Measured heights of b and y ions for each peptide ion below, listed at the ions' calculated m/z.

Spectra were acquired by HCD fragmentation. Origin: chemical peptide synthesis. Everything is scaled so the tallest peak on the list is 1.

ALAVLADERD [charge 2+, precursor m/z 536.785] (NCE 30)
134.045;0.06 (y1+)
185.128;0.62 (b2+)
256.166;0.75 (b3+)
290.146;0.13 (y2+)
355.234;0.24 (b4+)
359.672;0.05 (y6++)
419.188;0.37 (y3+)
468.318;0.05 (b5+)
534.215;0.19 (y4+)
605.253;0.64 (y5+)
718.337;1.00 (y6+)
817.405;0.39 (y7+)
888.442;0.66 (y8+)

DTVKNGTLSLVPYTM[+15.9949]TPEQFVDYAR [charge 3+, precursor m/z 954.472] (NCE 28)
175.119;0.14 (y1+)
217.082;0.06 (b2+)
246.156;0.06 (y2+)
316.150;0.04 (b3+)
409.219;0.24 (y3+)
449.725;0.16 (y7++)
458.740;0.06 (b9++)
524.246;0.16 (y4+)
558.288;0.04 (b5+)
562.772;0.12 (y9++)
623.315;0.12 (y5+)
716.357;0.08 (b7+)
770.383;0.18 (y6+)
867.396;0.78 (y14++)
898.442;0.40 (y7+)
916.473;0.26 (b9+)
916.930;0.08 (y15++)
1027.484;0.04 (y8+)
1029.557;0.22 (b10+)
1124.537;1.00 (y9+)
1128.626;0.46 (b11+)
1225.585;0.26 (y10+)
1308.630;0.12 (b23++)
1372.620;0.16 (y11+)
1473.668;0.12 (y12+)
1733.784;0.26 (y14+)

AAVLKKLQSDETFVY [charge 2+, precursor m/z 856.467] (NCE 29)
143.081;0.24 (b2+)
182.081;0.16 (y1+)
242.150;1.00 (b3+)
281.150;0.28 (y2+)
355.234;0.36 (b4+)
527.816;0.20 (b10++)
592.338;0.12 (b11++)
611.424;0.20 (b6+)
642.862;0.36 (b12++)
716.396;0.72 (b13++)
724.508;0.20 (b7+)
765.930;0.40 (b14++)
820.948;0.08 (y14++)
852.567;0.28 (b8+)
1054.625;0.16 (b10+)
1183.668;0.12 (b11+)
1284.716;0.12 (b12+)
1357.700;0.12 (y11+)
1431.784;0.16 (b13+)

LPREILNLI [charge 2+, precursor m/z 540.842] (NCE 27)
132.102;0.11 (y1+)
245.186;0.18 (y2+)
359.229;0.02 (y3+)
361.732;0.02 (b6++)
367.245;0.01 (b3+)
418.753;0.28 (b7++)
475.295;0.10 (b8++)
484.300;0.01 (y8++)
496.288;0.03 (b4+)
609.372;0.15 (b5+)
722.456;0.23 (b6+)
836.499;1.00 (b7+)
949.583;0.28 (b8+)
967.594;0.03 (y8+)

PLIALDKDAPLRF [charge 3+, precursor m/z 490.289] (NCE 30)
166.086;0.02 (y1+)
211.144;0.69 (b2+)
266.666;0.17 (y4++)
302.184;0.02 (y5++)
322.187;0.04 (y2+)
324.228;0.17 (b3+)
395.265;0.20 (b4+)
423.745;0.17 (y7++)
433.753;0.15 (b8++)
435.271;0.07 (y3+)
469.271;0.07 (b9++)
481.259;0.13 (y8++)
508.349;0.05 (b5+)
532.324;0.68 (y4+)
537.801;0.24 (y9++)
573.319;0.63 (y10++)
603.361;0.54 (y5+)
623.376;0.09 (b6+)
629.861;1.00 (y11++)
686.403;0.50 (y12++)
718.388;0.52 (y6+)
846.483;0.10 (y7+)
866.498;0.02 (b8+)
937.535;0.01 (b9+)
961.510;0.12 (y8+)
1074.594;0.05 (y9+)
1145.631;0.06 (y10+)

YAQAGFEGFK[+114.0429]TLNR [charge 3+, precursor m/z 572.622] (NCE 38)
175.119;0.24 (y1+)
235.108;0.32 (b2+)
289.162;0.26 (y2+)
363.166;0.15 (b3+)
373.219;0.06 (y5++)
402.246;0.30 (y3+)
434.203;0.03 (b4+)
446.754;0.11 (y6++)
475.264;0.04 (y7++)
503.294;1.00 (y4+)
613.320;0.04 (y9++)
745.432;0.56 (y5+)
892.500;0.29 (y6+)
949.521;0.95 (y7+)
1078.564;0.42 (y8+)
1225.632;0.13 (y9+)
1282.654;0.27 (y10+)
1353.691;0.12 (y11+)

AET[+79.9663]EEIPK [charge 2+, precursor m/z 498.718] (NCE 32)
147.113;0.12 (y1+)
201.087;0.24 (b2+)
244.166;1.00 (y2+)
357.250;0.12 (y3+)
382.101;0.03 (b3+)
486.292;0.09 (y4+)
511.144;0.01 (b4+)
615.335;0.14 (y5+)
640.186;0.05 (b5+)
796.349;0.04 (y6+)

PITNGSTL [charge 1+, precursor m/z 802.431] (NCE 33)
132.102;0.04 (y1+)
211.144;1.00 (b2+)
233.150;0.31 (y2+)
312.192;0.85 (b3+)
320.182;0.05 (y3+)
377.203;0.05 (y4+)
426.235;0.40 (b4+)
483.256;0.34 (b5+)
491.246;0.15 (y5+)
570.288;0.28 (b6+)
592.294;0.44 (y6+)
671.336;0.19 (b7+)

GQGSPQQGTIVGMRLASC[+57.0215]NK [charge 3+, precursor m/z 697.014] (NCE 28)
147.113;0.04 (y1+)
186.087;0.24 (b2+)
243.109;0.07 (b3+)
261.156;0.01 (y2+)
330.141;0.12 (b4+)
508.218;0.02 (y4+)
518.755;0.04 (y9++)
568.289;0.03 (y10++)
675.355;0.06 (y12++)
703.866;0.23 (y13++)
767.895;0.19 (y14++)
831.924;0.09 (y15++)
880.451;1.00 (y16++)
914.943;0.01 (b18++)
923.967;0.11 (y17++)
952.477;0.59 (y18++)
1036.503;0.05 (y9+)
1135.571;0.01 (y10+)
1406.724;0.01 (y13+)

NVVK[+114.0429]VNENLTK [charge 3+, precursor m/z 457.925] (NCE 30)
147.113;0.35 (y1+)
214.119;0.65 (b2+)
248.160;0.44 (y2+)
313.187;0.10 (b3+)
359.690;0.03 (y6++)
475.287;0.28 (y4+)
530.293;0.47 (y8++)
555.325;0.05 (b4+)
562.807;0.03 (b9++)
579.828;0.70 (y9++)
604.330;0.32 (y5+)
629.362;0.06 (y10++)
718.373;0.87 (y6+)
817.441;1.00 (y7+)
1059.579;0.14 (y8+)

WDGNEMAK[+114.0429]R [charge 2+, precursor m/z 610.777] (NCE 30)
175.119;0.20 (y1+)
302.114;0.21 (b2+)
359.135;0.05 (b3+)
417.257;0.13 (y2+)
431.714;0.04 (y6++)
460.224;0.07 (y7++)
473.178;0.03 (b4+)
488.294;0.30 (y3+)
517.738;0.03 (y8++)
619.334;0.49 (y4+)
748.377;0.33 (y5+)
862.420;0.19 (y6+)
919.441;1.00 (y7+)
1034.468;0.75 (y8+)

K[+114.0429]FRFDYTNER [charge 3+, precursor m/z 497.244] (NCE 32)
175.119;0.21 (y1+)
260.130;0.07 (y4++)
273.661;0.01 (b3++)
304.162;0.12 (y2+)
341.661;0.05 (y5++)
404.709;0.07 (b5++)
418.204;0.66 (y3+)
486.240;0.03 (b6++)
519.252;0.94 (y4+)
536.764;0.01 (b7++)
546.315;0.01 (b3+)
550.760;0.47 (y8++)
624.294;1.00 (y9++)
682.315;0.49 (y5+)
797.342;0.10 (y6+)
808.410;0.09 (b5+)
944.411;0.07 (y7+)
971.473;0.02 (b6+)